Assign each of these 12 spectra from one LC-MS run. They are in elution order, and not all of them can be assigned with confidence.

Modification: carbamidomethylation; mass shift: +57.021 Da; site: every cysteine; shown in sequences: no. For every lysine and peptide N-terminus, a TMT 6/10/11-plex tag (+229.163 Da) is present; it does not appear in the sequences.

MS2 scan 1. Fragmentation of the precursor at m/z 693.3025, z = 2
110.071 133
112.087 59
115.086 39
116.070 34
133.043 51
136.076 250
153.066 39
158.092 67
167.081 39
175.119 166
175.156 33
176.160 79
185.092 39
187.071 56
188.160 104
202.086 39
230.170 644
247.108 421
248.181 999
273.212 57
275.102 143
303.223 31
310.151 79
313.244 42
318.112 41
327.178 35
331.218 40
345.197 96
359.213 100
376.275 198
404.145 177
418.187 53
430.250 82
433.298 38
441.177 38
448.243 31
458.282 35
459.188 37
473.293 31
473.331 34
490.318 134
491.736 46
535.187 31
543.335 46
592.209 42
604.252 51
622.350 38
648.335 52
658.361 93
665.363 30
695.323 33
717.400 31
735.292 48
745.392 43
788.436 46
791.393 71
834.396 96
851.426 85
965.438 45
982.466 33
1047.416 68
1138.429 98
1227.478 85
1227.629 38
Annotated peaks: no ion series assigned
Putative IDs: unidentified

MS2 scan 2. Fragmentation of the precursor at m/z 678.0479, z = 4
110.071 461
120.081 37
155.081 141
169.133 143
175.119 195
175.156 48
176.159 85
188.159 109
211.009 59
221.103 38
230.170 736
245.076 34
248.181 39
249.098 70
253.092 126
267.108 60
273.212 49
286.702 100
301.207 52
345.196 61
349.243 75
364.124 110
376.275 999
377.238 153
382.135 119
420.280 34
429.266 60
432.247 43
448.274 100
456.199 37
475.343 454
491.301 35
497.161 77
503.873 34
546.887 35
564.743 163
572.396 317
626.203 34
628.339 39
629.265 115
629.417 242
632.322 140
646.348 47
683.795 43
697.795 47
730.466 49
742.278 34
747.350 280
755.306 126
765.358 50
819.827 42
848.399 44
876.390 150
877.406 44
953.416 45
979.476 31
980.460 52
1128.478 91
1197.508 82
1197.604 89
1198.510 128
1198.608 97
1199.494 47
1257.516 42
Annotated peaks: no ion series assigned
Putative IDs: no peptide assigned

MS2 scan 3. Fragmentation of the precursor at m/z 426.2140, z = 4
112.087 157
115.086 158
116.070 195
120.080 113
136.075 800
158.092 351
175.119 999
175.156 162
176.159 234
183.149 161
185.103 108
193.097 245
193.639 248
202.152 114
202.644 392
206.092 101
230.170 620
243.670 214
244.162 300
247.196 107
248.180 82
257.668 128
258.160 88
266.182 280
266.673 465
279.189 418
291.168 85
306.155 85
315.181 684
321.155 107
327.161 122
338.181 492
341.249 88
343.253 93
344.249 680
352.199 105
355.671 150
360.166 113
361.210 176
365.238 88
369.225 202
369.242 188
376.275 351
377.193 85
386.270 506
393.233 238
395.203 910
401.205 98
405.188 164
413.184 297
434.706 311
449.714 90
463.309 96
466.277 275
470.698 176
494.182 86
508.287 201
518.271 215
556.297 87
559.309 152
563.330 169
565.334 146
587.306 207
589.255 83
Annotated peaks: no ion series assigned
Putative IDs: unknown

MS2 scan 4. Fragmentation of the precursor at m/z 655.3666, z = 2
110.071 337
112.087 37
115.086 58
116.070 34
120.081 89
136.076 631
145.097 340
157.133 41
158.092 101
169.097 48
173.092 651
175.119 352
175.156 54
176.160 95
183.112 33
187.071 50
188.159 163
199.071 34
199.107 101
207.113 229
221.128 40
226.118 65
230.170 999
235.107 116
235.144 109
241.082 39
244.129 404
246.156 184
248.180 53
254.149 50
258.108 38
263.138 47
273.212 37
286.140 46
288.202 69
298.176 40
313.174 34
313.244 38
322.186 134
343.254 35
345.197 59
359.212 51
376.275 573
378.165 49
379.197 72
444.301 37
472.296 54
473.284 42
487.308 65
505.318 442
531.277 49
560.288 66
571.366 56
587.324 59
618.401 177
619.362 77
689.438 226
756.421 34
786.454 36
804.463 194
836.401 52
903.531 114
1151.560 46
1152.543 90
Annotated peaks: no ion series assigned
Putative IDs: unassigned

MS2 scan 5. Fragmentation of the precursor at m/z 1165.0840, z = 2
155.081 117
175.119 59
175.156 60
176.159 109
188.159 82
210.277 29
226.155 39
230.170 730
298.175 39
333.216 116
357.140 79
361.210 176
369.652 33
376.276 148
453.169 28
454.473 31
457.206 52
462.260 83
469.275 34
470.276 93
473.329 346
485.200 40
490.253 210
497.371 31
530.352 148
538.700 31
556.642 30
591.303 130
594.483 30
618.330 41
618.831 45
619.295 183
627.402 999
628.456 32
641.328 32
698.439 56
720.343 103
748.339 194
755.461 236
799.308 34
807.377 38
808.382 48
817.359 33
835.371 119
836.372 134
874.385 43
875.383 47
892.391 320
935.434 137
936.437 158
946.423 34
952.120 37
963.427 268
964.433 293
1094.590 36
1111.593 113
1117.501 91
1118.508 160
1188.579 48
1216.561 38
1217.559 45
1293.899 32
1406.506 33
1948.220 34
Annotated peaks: no ion series assigned
Putative IDs: no confident match

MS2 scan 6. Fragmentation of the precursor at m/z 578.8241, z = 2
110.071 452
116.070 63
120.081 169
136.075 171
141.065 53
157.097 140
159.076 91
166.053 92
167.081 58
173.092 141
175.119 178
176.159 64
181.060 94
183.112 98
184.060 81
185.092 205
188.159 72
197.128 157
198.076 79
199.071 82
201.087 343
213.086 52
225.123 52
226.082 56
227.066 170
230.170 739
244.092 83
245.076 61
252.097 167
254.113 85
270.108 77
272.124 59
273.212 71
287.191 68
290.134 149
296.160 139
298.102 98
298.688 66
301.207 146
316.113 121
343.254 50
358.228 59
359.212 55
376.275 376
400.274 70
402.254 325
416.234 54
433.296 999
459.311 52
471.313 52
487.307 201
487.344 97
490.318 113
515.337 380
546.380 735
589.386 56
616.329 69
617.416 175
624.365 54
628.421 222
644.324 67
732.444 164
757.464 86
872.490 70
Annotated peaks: no ion series assigned
Putative IDs: unknown

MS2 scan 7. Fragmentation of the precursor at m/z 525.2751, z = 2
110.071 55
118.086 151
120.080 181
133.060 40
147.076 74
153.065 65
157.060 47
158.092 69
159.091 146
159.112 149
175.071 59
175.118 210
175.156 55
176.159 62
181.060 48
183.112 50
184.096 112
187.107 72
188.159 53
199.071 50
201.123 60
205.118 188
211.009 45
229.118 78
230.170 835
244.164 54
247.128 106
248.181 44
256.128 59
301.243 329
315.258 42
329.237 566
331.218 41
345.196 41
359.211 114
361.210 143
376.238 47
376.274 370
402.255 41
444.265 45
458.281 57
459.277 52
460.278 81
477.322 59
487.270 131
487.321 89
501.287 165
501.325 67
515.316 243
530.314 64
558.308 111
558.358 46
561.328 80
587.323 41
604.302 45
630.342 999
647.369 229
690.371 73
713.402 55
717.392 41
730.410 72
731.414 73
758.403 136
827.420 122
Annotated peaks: y1 (118.09), y2 (205.12), b1 (329.24), b2 (515.32), b3 (630.34), b4 (758.40), y2-H2O (187.11), b5-H2O (827.42), a1 (301.24), a2 (487.32), a4 (730.41), imm W (159.09), whole tag (230.17)
Putative IDs:
  VWDQSSV | 85%
Error: -3.4 ppm
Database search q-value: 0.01
Protein's organism: Homo sapiens
Stretches of unproven order: none

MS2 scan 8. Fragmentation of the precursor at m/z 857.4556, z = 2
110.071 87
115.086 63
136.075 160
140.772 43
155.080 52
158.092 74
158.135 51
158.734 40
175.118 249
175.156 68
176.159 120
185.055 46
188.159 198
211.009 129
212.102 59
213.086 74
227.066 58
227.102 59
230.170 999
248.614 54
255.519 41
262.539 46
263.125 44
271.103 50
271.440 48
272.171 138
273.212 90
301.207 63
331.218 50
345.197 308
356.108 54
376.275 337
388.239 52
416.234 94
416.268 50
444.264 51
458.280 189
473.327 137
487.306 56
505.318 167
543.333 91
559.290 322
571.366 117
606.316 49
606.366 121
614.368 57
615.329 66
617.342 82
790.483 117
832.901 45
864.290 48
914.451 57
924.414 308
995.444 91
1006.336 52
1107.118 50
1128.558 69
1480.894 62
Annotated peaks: y1 (376.28), y2 (505.32), y3 (606.37), y5 (790.48), b1 (345.20), b2 (444.26), b3 (559.29), b6 (924.41), b7 (995.44), y2-H2O (487.31), a2 (416.27), imm Y (136.08), whole tag (230.17)
Putative IDs:
  DVDYSDALTEK | 85%
Error: +5.4 ppm
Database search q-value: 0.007
Protein's organism: Homo sapiens
Stretches of unproven order: Y4-D6

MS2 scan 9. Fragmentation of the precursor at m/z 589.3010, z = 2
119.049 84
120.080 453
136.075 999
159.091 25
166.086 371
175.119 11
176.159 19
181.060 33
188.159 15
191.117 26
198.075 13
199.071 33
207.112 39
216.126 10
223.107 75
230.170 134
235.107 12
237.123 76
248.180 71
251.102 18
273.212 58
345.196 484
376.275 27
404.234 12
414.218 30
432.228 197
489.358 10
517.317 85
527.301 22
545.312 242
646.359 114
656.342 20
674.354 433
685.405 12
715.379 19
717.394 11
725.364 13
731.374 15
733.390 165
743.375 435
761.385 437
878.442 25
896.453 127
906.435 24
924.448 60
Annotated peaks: no ion series assigned
Putative IDs: none found

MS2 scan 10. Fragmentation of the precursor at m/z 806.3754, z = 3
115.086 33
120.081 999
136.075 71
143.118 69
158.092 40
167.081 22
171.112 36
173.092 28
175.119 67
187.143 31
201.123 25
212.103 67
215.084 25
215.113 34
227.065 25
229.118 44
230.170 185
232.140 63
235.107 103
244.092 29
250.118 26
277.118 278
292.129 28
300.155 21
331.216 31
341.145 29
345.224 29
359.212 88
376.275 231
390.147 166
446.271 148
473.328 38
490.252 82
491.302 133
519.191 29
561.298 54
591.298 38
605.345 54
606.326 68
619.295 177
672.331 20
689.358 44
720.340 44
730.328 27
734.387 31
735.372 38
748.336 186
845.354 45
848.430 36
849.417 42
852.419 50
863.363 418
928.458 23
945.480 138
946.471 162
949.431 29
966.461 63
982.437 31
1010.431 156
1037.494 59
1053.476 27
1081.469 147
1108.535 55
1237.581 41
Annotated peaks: no ion series assigned
Putative IDs: no reliable match

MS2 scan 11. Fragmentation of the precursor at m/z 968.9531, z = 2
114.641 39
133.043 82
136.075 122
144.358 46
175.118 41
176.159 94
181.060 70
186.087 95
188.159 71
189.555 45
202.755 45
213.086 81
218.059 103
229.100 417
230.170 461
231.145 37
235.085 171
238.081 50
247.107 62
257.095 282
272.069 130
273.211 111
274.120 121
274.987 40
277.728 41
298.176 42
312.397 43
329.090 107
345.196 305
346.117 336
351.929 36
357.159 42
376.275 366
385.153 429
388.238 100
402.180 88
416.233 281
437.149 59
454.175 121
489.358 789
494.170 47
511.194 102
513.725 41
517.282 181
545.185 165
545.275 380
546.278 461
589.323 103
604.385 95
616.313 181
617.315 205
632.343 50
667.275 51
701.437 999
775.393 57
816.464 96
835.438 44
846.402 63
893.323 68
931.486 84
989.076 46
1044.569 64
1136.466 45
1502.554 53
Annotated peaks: no ion series assigned
Putative IDs: unassigned

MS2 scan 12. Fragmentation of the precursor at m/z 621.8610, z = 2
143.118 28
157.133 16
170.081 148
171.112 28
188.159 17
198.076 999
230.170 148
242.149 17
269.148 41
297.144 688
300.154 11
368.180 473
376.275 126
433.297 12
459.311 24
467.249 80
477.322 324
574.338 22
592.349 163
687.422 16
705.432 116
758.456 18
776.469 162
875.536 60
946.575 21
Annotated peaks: no ion series assigned
Putative IDs: no peptide assigned

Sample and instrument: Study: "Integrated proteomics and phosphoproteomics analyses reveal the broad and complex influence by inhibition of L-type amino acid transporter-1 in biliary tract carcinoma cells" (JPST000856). Sample organism: Homo sapiens. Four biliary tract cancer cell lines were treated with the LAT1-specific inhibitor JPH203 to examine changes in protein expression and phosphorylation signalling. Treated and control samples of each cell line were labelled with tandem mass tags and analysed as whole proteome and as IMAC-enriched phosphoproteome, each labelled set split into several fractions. The sample: strain: KKU-213; material: biliary tract cancer cells; extract: whole proteome. The digest was prepared with trypsin. Source instrument: Q Exactive.